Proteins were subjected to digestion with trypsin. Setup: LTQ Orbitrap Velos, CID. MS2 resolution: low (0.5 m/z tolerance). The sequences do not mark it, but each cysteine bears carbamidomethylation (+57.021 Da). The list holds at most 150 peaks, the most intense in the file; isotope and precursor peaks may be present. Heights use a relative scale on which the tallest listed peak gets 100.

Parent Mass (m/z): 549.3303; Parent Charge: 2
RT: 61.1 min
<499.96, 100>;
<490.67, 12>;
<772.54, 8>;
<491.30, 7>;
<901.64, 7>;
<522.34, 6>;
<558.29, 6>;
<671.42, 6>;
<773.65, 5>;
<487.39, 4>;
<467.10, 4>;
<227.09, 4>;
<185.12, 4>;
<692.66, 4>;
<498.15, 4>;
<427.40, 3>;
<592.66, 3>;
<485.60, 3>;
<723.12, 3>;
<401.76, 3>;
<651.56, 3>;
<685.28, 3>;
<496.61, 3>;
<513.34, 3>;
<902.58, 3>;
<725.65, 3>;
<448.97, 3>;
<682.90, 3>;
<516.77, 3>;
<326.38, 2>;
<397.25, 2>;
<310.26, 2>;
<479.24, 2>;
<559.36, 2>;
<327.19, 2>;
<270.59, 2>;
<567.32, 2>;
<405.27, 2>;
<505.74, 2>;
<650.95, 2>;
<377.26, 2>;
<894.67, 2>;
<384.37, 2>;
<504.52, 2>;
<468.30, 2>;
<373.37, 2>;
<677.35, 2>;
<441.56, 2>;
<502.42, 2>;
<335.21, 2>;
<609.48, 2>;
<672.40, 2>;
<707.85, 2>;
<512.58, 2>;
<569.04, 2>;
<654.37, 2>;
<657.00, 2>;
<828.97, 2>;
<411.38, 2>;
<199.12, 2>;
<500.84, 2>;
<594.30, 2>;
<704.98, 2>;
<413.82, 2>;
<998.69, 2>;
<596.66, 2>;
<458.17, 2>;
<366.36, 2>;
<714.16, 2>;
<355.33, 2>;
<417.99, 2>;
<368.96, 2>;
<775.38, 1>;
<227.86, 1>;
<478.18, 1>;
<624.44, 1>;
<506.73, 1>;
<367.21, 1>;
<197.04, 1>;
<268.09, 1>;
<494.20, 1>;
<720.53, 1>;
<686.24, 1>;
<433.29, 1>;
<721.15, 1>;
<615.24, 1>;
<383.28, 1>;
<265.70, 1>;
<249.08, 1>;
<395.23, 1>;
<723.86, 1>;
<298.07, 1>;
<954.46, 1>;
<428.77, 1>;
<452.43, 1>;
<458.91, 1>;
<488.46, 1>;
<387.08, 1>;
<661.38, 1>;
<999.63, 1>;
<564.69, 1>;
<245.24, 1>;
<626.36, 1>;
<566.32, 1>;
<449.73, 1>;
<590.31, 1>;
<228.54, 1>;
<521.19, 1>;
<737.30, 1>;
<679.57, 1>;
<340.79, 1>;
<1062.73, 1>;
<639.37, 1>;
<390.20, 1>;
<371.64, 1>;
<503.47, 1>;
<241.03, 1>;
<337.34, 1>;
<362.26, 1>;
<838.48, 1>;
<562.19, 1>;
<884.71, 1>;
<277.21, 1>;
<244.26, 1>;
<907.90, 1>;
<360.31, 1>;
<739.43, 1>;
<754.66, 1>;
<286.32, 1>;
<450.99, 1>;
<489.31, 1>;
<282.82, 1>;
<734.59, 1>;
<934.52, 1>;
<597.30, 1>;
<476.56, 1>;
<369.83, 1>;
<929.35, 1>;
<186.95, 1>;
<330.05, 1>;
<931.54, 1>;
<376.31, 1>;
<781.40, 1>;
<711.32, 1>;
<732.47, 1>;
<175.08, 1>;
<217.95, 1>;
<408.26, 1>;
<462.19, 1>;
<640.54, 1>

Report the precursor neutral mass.
1096.646 Da, from (m/z − 1.00728) × 2.

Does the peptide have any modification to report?
The answer is no.

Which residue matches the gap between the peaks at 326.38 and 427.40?
The match is threonine (T): gap 101.02, residue mass 101.05.

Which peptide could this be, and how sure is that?
  VPETIANLLK (prob. 99%)

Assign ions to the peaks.
373.37 = y3 +LLK, 487.39 = y4 +N, 558.29 = y5 +A, 671.42 = y6 +I, 772.54 = y7 +T, 901.64 = y8 +E, 499.96 = y9++ +P, 326.38 = b3 +VPE, 427.40 = b4 +T, 490.67 = y9-H2O++, 522.34 = b5-H2O, 488.46 = y4 13C, 559.36 = y5 13C, 672.40 = y6 13C, 902.58 = y8 13C

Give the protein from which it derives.
Phospholipid-transporting ATPase (A0A8D0WXW7), residues 632 to 641 (not unique: other genes encoding it, 70).

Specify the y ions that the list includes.
y3, y4, y5, y6, y7, y8 and y9.

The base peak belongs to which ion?
That's y9++ at m/z 499.96, in other words the last 9 residues (PETIANLLK), charge 2+.